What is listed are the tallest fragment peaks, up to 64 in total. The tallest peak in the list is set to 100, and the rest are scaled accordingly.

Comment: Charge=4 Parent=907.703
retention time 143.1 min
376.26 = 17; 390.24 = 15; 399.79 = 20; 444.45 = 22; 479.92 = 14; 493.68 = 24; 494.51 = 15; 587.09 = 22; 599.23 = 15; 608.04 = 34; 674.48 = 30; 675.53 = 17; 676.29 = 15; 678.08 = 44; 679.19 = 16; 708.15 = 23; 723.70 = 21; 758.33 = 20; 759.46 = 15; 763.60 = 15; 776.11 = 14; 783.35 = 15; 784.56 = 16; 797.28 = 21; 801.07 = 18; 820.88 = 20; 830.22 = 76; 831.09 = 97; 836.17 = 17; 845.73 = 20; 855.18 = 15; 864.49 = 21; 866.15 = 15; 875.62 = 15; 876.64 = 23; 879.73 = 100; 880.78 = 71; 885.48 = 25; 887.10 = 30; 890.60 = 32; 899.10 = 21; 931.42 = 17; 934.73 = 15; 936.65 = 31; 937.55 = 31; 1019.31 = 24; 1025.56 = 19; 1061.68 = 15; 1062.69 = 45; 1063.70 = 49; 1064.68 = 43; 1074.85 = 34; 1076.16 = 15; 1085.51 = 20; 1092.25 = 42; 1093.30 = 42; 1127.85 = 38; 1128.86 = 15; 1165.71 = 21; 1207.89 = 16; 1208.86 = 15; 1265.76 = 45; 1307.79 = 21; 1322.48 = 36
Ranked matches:
* (tmt)-YQHTGAVLDC(cam)AFYDPTHAWSGGLD(-h2o)HQLK(tmt) - 25%
* (tmt)-YQHTGAVLDC(cam)AFYDPTHAWS(-h2o)GGLDHQLK(tmt) - 10%
Positional isomers that this scan does not fully resolve.
Identified fragments (first sequence):
376.26 = 17 = y1; 390.24 = 15 = none; 399.79 = 20 = none; 444.45 = 22 = b6++; 479.92 = 14 = none; 493.68 = 24 = b7++; 494.51 = 15 = none; 587.09 = 22 = none; 599.23 = 15 = none; 608.04 = 34 = b9++; 674.48 = 30 = none; 675.53 = 17 = none; 676.29 = 15 = none; 678.08 = 44 = none; 679.19 = 16 = none; 708.15 = 23 = none; 723.70 = 21 = b11++; 758.33 = 20 = none; 759.46 = 15 = none; 763.60 = 15 = none; 776.11 = 14 = none; 783.35 = 15 = none; 784.56 = 16 = none; 797.28 = 21 = none; 801.07 = 18 = none; 820.88 = 20 = none; 830.22 = 76 = none; 831.09 = 97 = y13++; 836.17 = 17 = none; 845.73 = 20 = none; 855.18 = 15 = none; 864.49 = 21 = none; 866.15 = 15 = none; 875.62 = 15 = none; 876.64 = 23 = none; 879.73 = 100 = y14++; 880.78 = 71 = none; 885.48 = 25 = none; 887.10 = 30 = none; 890.60 = 32 = none; 899.10 = 21 = none; 931.42 = 17 = none; 934.73 = 15 = none; 936.65 = 31 = none; 937.55 = 31 = none; 1019.31 = 24 = none; 1025.56 = 19 = none; 1061.68 = 15 = y8-NH3; 1062.69 = 45 = none; 1063.70 = 49 = none; 1064.68 = 43 = none; 1074.85 = 34 = none; 1076.16 = 15 = none; 1085.51 = 20 = none; 1092.25 = 42 = y17++; 1093.30 = 42 = none; 1127.85 = 38 = y18++; 1128.86 = 15 = none; 1165.71 = 21 = y9; 1207.89 = 16 = y19++; 1208.86 = 15 = none; 1265.76 = 45 = none; 1307.79 = 21 = none; 1322.48 = 36 = none

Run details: The sample is from Homo sapiens. Sample conditions: run type: fraction series; strain: Jurkat; material: cells; health: T-cell acute lymphoblastic leukemia cell line; time: 4 hours; tmt channels: vehicle (DMSO) x3, ALV1 1 µM, ALV2 1 µM; fraction: 17. Protein digestion was performed with trypsin. Fragmentation was carried out by CID, with Orbitrap Fusion Lumos as the instrument. Fragment tolerance: 0.5 m/z.